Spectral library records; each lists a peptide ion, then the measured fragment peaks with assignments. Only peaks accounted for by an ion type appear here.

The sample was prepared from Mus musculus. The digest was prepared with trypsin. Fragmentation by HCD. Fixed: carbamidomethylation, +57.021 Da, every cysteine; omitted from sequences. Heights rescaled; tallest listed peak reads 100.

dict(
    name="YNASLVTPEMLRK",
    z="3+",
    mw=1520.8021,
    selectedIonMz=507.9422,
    ms2=[
    (102.055,3,"imm E"),
    (104.053,4,"imm M"),
    (129.102,22,"y1-H2O"),
    (130.086,9,"y1-NH3"),
    (131.082,4,"AS-CO internal"),
    (136.076,100,"imm Y"),
    (141.066,3,"AS-H2O internal"),
    (147.113,12,"y1"),
    (158.092,4,"NA-CO internal"),
    (159.077,6,"AS internal"),
    (171.113,5,"TP-CO internal"),
    (173.129,14,"SL-CO internal"),
    (181.097,5,"TP-H2O internal"),
    (185.165,7,"LV-CO internal"),
    (186.087,7,"NA internal"),
    (199.108,9,"TP internal"),
    (201.123,17,"SL internal"),
    (213.160,4,"LV internal"),
    (227.103,9,"PE internal"),
    (250.119,4,"a2"),
    (254.150,14,"ASL-H2O internal"),
    (261.087,9,"b2-NH3"),
    (272.160,5,"ASL internal"),
    (278.114,18,"b2"),
    (303.214,3,"y2"),
    (349.151,4,"b3"),
    (387.220,20,"y6^2+"),
    (416.299,4,"y3"),
    (418.172,3,"b4-H2O"),
    (437.744,4,"y7^2+"),
    (531.258,3,"b5-H2O"),
    (547.339,15,"y4"),
    (627.326,4,"PEMLR internal"),
    (676.381,10,"y5"),
    (756.407,4,"y6-NH3"),
    (773.434,47,"y6"),
    (874.482,21,"y7"),
    (973.549,11,"y8")
]
)
P(correct): 99%

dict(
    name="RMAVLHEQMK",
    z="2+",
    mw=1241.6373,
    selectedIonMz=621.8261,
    ms2=[
    (101.071,12,"imm Q"),
    (104.053,23,"imm M"),
    (110.072,100,"imm H"),
    (112.087,4,"imm R-NH3"),
    (129.102,91,"y1-H2O"),
    (130.086,47,"y1-NH3"),
    (147.113,75,"y1"),
    (251.151,4,"LH internal"),
    (260.143,4,"y2-H2O"),
    (267.108,8,"HE internal"),
    (278.153,18,"y2"),
    (346.189,5,"b6-NH3^2+"),
    (354.702,60,"b6^2+"),
    (388.201,19,"y3-H2O"),
    (389.184,20,"y3-NH3"),
    (406.212,4,"y3"),
    (410.710,4,"b7-NH3^2+"),
    (419.224,49,"b7^2+"),
    (430.259,14,"a4"),
    (458.255,16,"b4"),
    (469.255,13,"y8-H2O^2+"),
    (483.253,66,"b8^2+"),
    (517.245,11,"y4-H2O"),
    (535.254,9,"y4"),
    (543.344,30,"a5"),
    (554.311,8,"b5-NH3"),
    (571.339,82,"b5"),
    (680.402,11,"a6"),
    (708.397,26,"b6"),
    (809.445,22,"a7"),
    (837.439,42,"b7"),
    (937.500,8,"y8-H2O"),
    (965.497,11,"b8")
]
)
P(correct): 99%